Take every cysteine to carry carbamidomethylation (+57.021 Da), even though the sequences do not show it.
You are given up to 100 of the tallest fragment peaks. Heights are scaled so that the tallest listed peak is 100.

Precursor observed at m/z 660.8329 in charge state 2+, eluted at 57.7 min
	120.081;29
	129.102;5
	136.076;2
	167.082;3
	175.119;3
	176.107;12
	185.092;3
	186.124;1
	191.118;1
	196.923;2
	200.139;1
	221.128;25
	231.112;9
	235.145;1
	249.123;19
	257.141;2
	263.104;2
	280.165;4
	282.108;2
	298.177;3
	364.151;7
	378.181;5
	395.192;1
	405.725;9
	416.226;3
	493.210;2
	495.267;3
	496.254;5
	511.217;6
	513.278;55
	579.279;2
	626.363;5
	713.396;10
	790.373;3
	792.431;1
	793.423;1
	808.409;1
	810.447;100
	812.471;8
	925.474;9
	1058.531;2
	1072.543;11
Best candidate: FTFDPSLPPGSR (confident)
Mods: none | Molecular formula: C61H89N15O18 | Calculated monoisotopic mass: 1319.6510 Da | Mass error: +0.2 ppm | Bonds covered: 8 of 11 | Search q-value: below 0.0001 | Taxon: Sordaria macrospora | Precursor neutral mass: 1319.651 Da | Stretches of unproven order: F1-T2, P9-S11
Labelled peaks: [(120.081, "F immonium"), (167.082, "int(PS-H2O)"), (175.119, "y1"), (185.092, "int(PS)"), (221.128, "a2"), (231.112, "b2-H2O"), (249.123, "b2"), (263.104, "int(FD)"), (280.165, "int(PSL-H2O)"), (298.177, "int(PSL)"), (364.151, "int(TFD)"), (378.181, "b3-H2O"), (405.725, "y8++"), (416.226, "y4"), (493.210, "b4-H2O"), (495.267, "y5-H2O"), (496.254, "y5-NH3"), (511.217, "b4"), (513.278, "y5"), (626.363, "y6"), (713.396, "y7"), (790.373, "b7-H2O"), (792.431, "y8-H2O"), (793.423, "y8-NH3"), (810.447, "y8"), (925.474, "y9"), (1072.543, "y10")]

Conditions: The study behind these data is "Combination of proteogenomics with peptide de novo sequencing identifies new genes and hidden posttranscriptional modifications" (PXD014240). The sample originates from Sordaria macrospora. The sample: strain: R19027 (wild type); genotype: wild type; genome: PRJNA391581; material: mycelium; time: 7 days; medium: BMM liquid medium; method: trypsin digestion, pH 8. Protease used: trypsin.